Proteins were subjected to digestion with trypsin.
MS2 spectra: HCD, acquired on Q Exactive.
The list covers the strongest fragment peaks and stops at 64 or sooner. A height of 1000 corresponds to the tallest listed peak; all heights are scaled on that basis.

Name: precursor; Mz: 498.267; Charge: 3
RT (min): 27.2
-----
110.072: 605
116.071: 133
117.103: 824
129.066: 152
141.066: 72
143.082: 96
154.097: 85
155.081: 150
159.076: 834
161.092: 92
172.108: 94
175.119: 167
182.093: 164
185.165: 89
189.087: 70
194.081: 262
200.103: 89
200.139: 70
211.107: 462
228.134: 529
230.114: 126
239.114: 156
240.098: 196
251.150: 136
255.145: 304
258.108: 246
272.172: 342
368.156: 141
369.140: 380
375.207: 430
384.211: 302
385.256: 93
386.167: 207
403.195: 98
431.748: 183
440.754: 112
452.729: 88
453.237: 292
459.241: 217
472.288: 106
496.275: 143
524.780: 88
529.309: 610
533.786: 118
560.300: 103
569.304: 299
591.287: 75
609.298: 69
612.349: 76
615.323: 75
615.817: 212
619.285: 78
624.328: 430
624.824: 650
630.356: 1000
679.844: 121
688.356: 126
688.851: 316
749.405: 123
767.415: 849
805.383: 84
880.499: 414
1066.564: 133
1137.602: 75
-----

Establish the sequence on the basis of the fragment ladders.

For precursor m/z 498.267 and charge 3+: neutral mass 1491.779 Da.

Here is the y series, read from the C-terminus and starting from water plus a proton (19.018):
y1 175.119: +156.101 = R
y2 272.172: +97.053 = P
y3 385.256: +113.084 = L/I
y4 472.288: +87.032 = S
y5 529.309: +57.021 = G
y6 630.356: +101.047 = T
y7 767.415: +137.059 = H
y8 880.499: +113.084 = L/I
y9 1066.564: +186.065 = E(+57.02)
y10 1137.602: +71.038 = A
From the last y ion to the whole peptide (MH+): 355.18 = an unresolved gap

That gives [355.18 Da]AE(+57.02)LHTGSLPR; these steps do not settle the rest. Read L as L or I.

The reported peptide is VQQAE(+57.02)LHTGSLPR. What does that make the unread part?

VQQ weighs 355.186, for the gap of 355.18.
Total: 1491.779 Da calculated, 1491.779 Da from the precursor.

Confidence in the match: 90%
Annotated peaks: y6 at 630.356 | y7 at 767.415 | internal TG at 159.076 | y11-NH3²⁺ at 624.824 | y5 at 529.309 | immonium H at 110.072 | b2 at 228.134 | b2-NH3 at 211.107 | y7-H2O²⁺ at 375.207 | y11-H2O²⁺ at 624.328 | y8 at 880.499 | y2 at 272.172 | y12-NH3²⁺ at 688.851 | y2-NH3 at 255.145 | y7²⁺ at 384.211 | y10²⁺ at 569.304 | internal AE(+57.02) at 258.108 | internal QAE(+57.02) at 386.167 | internal AE(+57.02)-H2O at 240.098 | y8-H2O²⁺ at 431.748 | y1 at 175.119 | internal HT at 239.114 | internal QAE(+57.02)-H2O at 368.156 | internal LH at 251.150 | y9 at 1066.564 | y12-H2O²⁺ at 688.356 | internal AE(+57.02)-CO at 230.114 | y7-H2O at 749.405 | y9²⁺ at 533.786 | y8²⁺ at 440.754 | y4 at 472.288 | y10-H2O²⁺ at 560.300 | internal QA-CO at 172.108 | y3 at 385.256 | internal QA at 200.103 | y9-H2O²⁺ at 524.780 | y6-H2O at 612.349 | y10 at 1137.602 | internal TG-H2O at 141.066 | a2 at 200.139